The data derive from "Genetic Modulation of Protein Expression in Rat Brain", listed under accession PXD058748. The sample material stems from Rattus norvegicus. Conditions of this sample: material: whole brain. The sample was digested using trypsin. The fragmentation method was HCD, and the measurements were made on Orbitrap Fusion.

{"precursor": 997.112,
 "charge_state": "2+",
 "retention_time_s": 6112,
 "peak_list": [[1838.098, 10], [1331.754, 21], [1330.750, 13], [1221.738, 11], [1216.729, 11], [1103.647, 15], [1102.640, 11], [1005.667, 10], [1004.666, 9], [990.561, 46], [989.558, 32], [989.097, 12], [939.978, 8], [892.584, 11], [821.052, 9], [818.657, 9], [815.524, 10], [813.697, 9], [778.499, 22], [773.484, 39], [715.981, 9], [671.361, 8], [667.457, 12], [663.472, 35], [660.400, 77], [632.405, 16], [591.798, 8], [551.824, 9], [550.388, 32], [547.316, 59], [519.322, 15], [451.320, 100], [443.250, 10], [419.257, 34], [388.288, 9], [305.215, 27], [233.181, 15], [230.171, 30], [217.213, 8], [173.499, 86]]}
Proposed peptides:
  (tmtpro)-NQLITDIIDIVK(tmtpro) (confidence 99%)
Modified residues: a TMTpro tag on the N-terminus and a TMTpro tag on K12
Calculated monoisotopic mass: 1992.2116 Da
Cleavages seen: 10 of 11
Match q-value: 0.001
Source protein: Phosphatidylinositol transfer protein, membrane-associated 2 (Pitpnm2, A0A8I6AUE0)
Residues whose order the peaks leave open: T5-D6
What each peak is: 451.320 (y1); 660.400 (b3); 547.316 (b2); 773.484 (b4); 663.472 (y3); 419.257 (b1); 989.558 (b6); 550.388 (y2); 305.215 (intact tag); 778.499 (y4); 632.405 (a3); 1103.647 (b7 isotope); 519.322 (a2); 1330.750 (b9); 1102.640 (b7); 1005.667 (y6 isotope); 443.250 (internal LITD); 1004.666 (y6)